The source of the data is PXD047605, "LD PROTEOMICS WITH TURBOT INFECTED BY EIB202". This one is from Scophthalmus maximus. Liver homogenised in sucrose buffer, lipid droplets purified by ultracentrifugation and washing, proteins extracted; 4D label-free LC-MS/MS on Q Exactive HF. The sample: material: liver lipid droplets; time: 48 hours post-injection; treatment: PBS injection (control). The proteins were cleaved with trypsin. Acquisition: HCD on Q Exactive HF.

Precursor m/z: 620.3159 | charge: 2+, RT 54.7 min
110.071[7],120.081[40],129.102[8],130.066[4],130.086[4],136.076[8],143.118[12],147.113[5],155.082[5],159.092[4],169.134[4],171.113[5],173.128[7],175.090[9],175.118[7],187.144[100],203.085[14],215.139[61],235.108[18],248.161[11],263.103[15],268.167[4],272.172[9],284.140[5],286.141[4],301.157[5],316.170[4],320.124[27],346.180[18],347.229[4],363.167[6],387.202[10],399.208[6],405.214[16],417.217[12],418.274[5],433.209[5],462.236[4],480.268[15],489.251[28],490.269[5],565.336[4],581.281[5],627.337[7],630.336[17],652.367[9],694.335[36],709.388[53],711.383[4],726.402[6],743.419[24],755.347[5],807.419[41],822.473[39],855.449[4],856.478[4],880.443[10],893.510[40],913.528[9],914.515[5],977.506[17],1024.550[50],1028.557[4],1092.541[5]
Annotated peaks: y1 +R at 175.118, y2 +P at 272.172, y6 at 694.335, y7 +L at 807.419, y10 +DGI at 1092.541, b2 +FD at 263.103, b3 +G at 320.124, b4 +I at 433.209, y6-CH4SO at 630.336, y7-CH4SO at 743.419, y9-CH4SO at 913.528, y10-CH4SO at 1028.557, a2 at 235.108, a4 at 405.214, int DGI at 286.141, imm. F at 120.081
Leading candidate: FDGILGM(ox)AFPR (99%)
Molecular formula: C57H86N14O15S
Calculated monoisotopic mass: 1238.6118 Da
Precursor mass error: +4.4 ppm
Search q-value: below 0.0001
Probable co-eluting peptide: TLMALGSFAVTK [z=2] - y1 at 147.113, b2 at 215.139, y2 at 248.161, b3 at 346.180, y3 at 347.229, b4 at 417.217, y5 at 565.336, y6 at 652.367, y7 at 709.388, y8 at 822.473, y9 at 893.510, y10 at 1024.550